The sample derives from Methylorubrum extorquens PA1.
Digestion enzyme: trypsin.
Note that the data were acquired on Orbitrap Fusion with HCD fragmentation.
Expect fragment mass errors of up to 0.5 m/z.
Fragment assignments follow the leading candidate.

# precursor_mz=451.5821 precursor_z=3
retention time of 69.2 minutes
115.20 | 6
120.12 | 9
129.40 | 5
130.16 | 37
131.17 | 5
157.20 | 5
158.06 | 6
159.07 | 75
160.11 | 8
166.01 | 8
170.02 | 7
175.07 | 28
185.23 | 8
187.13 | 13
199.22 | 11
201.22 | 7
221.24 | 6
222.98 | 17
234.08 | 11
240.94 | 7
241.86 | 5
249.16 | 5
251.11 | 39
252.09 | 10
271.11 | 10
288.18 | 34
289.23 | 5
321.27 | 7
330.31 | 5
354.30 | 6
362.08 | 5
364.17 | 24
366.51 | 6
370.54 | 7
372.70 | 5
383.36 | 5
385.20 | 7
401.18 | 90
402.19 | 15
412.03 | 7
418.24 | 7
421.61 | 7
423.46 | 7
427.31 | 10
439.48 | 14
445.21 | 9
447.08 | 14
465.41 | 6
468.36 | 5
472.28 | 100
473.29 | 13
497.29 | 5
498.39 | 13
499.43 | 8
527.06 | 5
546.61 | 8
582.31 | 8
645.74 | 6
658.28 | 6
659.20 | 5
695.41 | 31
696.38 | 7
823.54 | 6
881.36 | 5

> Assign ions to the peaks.
y1-NH3 (158.06), imm W (159.07), y1 (175.07), b2 (251.11), y2-NH3 (271.11), y2 (288.18), b3 (364.17), y3 (401.18), y3+i (402.19), y7^2 (445.21), y4 (472.28), y4+i (473.29), y5 (658.28), b6 (695.41), b6+i (696.38), b7 (881.36)

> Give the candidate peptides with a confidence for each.
#1 LHITDDWALLR: almost certain

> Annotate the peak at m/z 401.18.
The peak at m/z 401.18 belongs to y3, i.e. the last 3 residues (LLR), charge 1+.

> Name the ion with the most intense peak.
At m/z 472.28: y4, corresponding to the last 4 residues (ALLR), charge 1+.

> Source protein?
Serine protease (BK022_08940, A0A1S1P1S9), residues 152 to 162 (not unique: other genes encoding it, 1).